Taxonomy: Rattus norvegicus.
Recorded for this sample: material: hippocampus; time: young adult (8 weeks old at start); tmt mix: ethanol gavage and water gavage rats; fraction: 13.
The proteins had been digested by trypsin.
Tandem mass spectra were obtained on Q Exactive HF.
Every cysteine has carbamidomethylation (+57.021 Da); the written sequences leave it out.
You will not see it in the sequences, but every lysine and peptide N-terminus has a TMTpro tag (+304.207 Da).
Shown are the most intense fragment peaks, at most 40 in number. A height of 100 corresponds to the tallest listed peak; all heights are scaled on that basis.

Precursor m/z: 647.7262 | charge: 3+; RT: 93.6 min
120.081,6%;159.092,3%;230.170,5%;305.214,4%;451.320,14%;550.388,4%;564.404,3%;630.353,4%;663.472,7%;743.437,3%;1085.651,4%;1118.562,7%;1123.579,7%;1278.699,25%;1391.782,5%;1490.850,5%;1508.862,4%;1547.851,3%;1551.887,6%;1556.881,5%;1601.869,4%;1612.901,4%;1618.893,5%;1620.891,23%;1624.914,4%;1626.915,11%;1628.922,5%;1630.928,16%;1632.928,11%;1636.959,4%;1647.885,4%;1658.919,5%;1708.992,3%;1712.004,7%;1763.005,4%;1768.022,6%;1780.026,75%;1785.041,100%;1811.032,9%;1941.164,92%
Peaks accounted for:
451.320 y1 +K
550.388 y2 +V
663.472 y3 +I
1085.651 y7
630.353 b4
743.437 b5 +I
1278.699 b10
1391.782 b11 +I
1490.850 b12 +V
1941.164 precursor
305.214 tag ion
Interpretation: GGPNIITLADIVK with a sodium ion in place of a proton (+21.982 Da) (unlocalised)
Probability correct: 40%
Other candidates: another sequence or form (prob. 60%)
Precursor neutral mass: 1940.157 Da